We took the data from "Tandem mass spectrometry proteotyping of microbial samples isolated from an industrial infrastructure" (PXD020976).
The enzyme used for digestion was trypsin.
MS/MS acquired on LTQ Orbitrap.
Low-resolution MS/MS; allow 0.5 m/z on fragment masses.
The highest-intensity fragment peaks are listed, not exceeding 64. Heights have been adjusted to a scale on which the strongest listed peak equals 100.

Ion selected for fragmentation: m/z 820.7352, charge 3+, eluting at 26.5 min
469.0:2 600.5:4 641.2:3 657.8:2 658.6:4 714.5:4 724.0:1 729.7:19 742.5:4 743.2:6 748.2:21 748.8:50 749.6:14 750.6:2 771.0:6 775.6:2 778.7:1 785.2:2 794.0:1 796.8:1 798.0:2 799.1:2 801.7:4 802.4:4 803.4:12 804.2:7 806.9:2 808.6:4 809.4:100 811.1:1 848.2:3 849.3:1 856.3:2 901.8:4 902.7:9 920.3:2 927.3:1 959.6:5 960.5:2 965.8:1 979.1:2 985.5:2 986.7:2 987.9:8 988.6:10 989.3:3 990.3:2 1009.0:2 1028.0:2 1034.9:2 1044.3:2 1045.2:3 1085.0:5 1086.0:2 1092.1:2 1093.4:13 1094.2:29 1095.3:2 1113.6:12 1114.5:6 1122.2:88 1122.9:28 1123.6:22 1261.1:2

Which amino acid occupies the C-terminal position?
Lysine (K).

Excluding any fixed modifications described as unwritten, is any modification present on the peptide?
The answer is yes: carbamidomethylation on C2.

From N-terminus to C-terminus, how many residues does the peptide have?
It contains 23 residues.

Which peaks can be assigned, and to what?
y11(2+) at 600.5; b7-NH3 at 641.2; y12(2+) at 657.8; y13(2+) at 714.5; y20(3+) or b14-H2O(2+) at 729.7; y21(3+) at 748.8; y14(2+) at 771.0; b8-H2O at 803.4; b16(2+) at 856.3; y17(2+) at 959.6; y9 at 985.5; y18(2+) at 987.9; y19(2+) at 1045.2; y20(2+) at 1093.4; y21(2+) at 1122.2

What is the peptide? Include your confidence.
GC[Carbamidomethyl]GPNGDYVLLDLTHVGAETIMK, probability 99%